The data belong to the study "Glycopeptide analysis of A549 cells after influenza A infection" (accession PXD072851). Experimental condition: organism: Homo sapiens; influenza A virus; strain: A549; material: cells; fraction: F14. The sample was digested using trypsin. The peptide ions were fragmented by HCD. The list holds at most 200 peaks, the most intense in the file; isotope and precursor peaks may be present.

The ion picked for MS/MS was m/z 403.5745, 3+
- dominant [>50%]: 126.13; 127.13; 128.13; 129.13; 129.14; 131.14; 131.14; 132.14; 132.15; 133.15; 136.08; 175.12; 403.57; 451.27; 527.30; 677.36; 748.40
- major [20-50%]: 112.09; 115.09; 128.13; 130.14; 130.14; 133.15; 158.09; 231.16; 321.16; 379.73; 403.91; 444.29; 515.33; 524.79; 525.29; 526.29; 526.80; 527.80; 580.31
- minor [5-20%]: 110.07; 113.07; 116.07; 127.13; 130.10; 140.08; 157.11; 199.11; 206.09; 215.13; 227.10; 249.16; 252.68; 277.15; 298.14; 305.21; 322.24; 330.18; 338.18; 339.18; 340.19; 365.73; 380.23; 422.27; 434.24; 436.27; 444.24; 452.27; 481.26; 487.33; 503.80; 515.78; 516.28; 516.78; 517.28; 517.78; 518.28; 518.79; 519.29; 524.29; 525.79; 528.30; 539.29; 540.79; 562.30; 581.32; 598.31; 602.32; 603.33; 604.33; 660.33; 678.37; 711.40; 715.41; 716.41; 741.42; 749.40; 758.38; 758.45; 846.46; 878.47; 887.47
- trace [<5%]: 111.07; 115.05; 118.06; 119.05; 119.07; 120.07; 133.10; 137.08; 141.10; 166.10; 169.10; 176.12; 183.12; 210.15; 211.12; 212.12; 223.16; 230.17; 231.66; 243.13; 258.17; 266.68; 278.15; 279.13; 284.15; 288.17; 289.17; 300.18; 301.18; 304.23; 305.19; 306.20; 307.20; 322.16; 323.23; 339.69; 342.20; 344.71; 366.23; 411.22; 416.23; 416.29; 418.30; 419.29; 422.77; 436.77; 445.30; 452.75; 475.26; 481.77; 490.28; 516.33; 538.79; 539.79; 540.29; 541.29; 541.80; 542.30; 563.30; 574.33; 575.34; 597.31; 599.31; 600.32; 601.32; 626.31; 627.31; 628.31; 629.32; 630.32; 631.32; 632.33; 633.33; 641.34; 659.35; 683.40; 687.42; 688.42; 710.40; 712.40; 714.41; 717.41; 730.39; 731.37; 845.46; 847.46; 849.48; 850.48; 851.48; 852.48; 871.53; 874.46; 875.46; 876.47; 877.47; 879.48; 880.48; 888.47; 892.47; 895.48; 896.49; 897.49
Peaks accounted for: immonium R-NH3 112.09; reporter ion 126.13; reporter ion 127.13; reporter ion 127.13; reporter ion 128.13; reporter ion 128.13; reporter ion 129.13; reporter ion 129.14; reporter ion 130.14; reporter ion 130.14; reporter ion 131.14; reporter ion 131.14; reporter ion 132.14; reporter ion 132.15; reporter ion 133.15; reporter ion 133.15; immonium Y 136.08; immonium Y isotope 137.08; int. AP-CO 141.10; y1-H2O+ 157.11; y1-NH3+ 158.09; int. AP 169.10; y1+ 175.12; y1+ isotope 176.12; int. PE-CO 199.11; int. PE 227.10; b1++ 231.16; b1++ isotope 231.66; int. EL 243.13; int. LY-CO 249.16; b2-NH3++ 258.17; b2++ 266.68; int. LY 277.15; int. APE 298.14; cleaved tag 305.21; b3-H2O++ 306.20; y2-NH3+ 321.16; y2-NH3+ isotope 322.16; y5-H2O++ 330.18; y2+ 338.18; int. PEL 340.19; b4++ 379.73; b4++ isotope 380.23; precursor+++ 403.57; precursor+++ isotope 403.91; int. APEL 411.22; y3-NH3+ 434.24; b5++ 436.27; b5++ isotope 436.77; y3+ 451.27; y3+ isotope 452.27; b2-NH3+ 515.33; b2-NH3+ isotope 516.33; y4-H2O+ 562.30; y4-H2O+ isotope 563.30; y4+ 580.31; y4+ isotope 581.32; y5-H2O+ 659.35; y5-NH3+ 660.33; y5+ 677.36; y5+ isotope 678.37; y6-H2O+ 730.39; y6-NH3+ 731.37; b4-NH3+ 741.42; y6+ 748.40; y6+ isotope 749.40; b4+ 758.45; b5+ 871.53
ID: (tmtpro)-RAPELYR [secure]
Modifications: a TMTpro tag on the N-terminus
Formula: C48[13C]7H90N14[15N]2O14
Calculated mass: 1207.6998 Da
Precursor error: +1.5 ppm
Cleavages seen: 6 of 6
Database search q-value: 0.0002
Observed mass: 1207.702 Da
Stretches of unproven order: none